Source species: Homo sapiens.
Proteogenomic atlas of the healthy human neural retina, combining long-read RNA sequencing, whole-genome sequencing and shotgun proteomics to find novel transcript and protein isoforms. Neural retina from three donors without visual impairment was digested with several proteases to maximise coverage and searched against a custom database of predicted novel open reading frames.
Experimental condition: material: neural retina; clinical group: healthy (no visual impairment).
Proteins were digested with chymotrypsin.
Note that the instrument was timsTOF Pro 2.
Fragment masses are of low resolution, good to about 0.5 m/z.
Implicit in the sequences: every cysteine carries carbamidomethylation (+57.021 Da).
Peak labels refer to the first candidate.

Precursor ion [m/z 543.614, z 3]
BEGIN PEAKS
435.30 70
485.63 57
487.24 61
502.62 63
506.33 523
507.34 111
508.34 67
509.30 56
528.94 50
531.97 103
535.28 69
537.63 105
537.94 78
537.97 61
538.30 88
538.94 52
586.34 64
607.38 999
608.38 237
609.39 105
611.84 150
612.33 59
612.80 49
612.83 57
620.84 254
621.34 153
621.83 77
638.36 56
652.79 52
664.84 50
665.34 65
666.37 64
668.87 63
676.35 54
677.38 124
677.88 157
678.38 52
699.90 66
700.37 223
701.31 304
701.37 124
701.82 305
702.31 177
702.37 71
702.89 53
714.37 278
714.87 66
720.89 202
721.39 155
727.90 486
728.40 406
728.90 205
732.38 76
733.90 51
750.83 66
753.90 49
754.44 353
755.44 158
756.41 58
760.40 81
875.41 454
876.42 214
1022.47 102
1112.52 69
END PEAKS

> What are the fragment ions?
- 506.33: y4+
- 507.34: y4+ isotope
- 537.63: precursor-H2O+++
- 607.38: y5+
- 608.38: y5+ isotope
- 611.84: y10-H2O++
- 620.84: y10++
- 677.38: y11++
- 727.90: y12++
- 754.44: y6+
- 755.44: y6+ isotope
- 760.40: b7+
- 875.41: b8+
- 876.42: b8+ isotope
- 1022.47: b9+
- 1112.52: y9+

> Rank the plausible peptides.
SSTIKQDDFTARLF (confidence 99%)

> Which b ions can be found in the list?
b7, b8 and b9.

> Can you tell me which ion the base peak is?
m/z 607.38 = y5+; the last 5 residues (TARLF), charge 1+.

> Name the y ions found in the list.
y4, y5, y6, y9, y10, y11 and y12.